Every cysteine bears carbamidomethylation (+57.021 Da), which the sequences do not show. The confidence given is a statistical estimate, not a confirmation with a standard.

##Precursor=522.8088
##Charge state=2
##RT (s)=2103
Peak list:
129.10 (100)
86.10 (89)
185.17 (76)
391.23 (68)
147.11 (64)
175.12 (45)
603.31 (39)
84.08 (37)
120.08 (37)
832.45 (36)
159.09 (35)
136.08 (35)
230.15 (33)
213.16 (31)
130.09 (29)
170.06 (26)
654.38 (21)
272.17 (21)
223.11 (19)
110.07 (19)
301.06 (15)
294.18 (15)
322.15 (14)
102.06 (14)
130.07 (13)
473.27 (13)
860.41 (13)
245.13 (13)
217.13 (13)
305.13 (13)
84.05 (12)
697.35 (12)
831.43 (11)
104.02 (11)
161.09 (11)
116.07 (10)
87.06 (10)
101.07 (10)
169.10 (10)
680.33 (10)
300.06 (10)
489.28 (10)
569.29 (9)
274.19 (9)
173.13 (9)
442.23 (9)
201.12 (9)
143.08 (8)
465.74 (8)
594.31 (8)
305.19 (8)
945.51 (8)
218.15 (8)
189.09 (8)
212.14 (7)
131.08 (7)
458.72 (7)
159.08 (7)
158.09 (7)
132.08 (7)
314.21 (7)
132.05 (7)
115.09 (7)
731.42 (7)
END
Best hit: VLTKPDPFK
Probability: 99%
PTMs: none | Elemental formula: C50H81N11O13 | Mass error: +1.4 ppm | Explained intensity: 57% | Bond coverage: 7 of 8 | Protein match: Prohibitin (Phb2, D7G0Y3) | Species: Ectocarpus siliculosus
Interpreted peaks:
84.08 → immonium K-NH3
86.10 → immonium L/I
120.08 → immonium F
129.10 → y1-H2O
130.09 → y1-NH3
147.11 → y1
185.17 → a2
212.14 → int(TK-H2O)
213.16 → b2
217.13 → int(PF-CO)
230.15 → int(TK)
245.13 → int(PF)
294.18 → y2
314.21 → b3
391.23 → y3
442.23 → int(TKPD)
473.27 → y8²⁺
603.31 → y5
654.38 → b6
731.42 → y6
832.45 → y7

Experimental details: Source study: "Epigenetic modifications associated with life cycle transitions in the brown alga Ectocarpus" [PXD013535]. This sample is of Ectocarpus siliculosus origin. Protease used: trypsin. The spectra come from Q Exactive HF-X, and fragmentation was by HCD.